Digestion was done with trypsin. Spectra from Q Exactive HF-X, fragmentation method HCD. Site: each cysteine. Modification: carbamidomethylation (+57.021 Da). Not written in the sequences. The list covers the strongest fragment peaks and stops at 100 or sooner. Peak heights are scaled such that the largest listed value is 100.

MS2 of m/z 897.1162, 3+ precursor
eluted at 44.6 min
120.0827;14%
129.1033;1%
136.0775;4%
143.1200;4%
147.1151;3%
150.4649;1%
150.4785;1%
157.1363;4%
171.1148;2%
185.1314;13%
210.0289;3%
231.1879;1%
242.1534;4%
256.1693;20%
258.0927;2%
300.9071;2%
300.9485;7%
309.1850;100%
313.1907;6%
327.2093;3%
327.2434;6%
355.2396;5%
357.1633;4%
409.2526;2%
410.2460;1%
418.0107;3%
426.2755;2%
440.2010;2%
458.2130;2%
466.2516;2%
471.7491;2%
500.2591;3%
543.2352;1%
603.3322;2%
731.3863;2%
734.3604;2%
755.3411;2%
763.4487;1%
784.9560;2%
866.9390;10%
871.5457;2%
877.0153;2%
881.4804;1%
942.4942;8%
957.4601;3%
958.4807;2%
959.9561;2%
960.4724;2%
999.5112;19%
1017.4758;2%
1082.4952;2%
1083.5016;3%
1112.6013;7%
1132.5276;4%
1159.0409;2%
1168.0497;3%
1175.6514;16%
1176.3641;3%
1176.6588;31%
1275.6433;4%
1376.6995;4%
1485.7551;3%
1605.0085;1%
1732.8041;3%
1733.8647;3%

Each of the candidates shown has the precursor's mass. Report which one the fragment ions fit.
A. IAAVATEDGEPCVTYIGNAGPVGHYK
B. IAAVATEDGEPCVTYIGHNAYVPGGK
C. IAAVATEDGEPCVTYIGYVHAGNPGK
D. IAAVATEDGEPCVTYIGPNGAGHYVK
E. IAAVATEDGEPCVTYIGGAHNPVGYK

Option D: IAAVATEDGEPCVTYIGPNGAGHYVK.

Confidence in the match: confident, 99%
Fragment annotation:
b3: 256.1693
y10: 999.5112
b2: 185.1314
y16++: 866.9390
y9: 942.4942
y11: 1112.6013
a4: 327.2434
internal AAVA: 313.1907
b4: 355.2396
immonium Y: 136.0775
y13: 1376.6995
internal PCV: 357.1633
y21++: 1132.5276
internal AAV: 242.1534
y12: 1275.6433
a2: 157.1363
y10++: 500.2591
y22++: 1168.0497
y1: 147.1151
b10: 957.4601
y5: 603.3322
y7: 731.3863
internal PCVTYI: 734.3604
b5: 426.2755
y3: 409.2526
internal PCVT: 458.2130
y19++: 1017.4758
y9++: 471.7491
y22-H2O++: 1159.0409
y18++: 959.9561
y1-H2O: 129.1033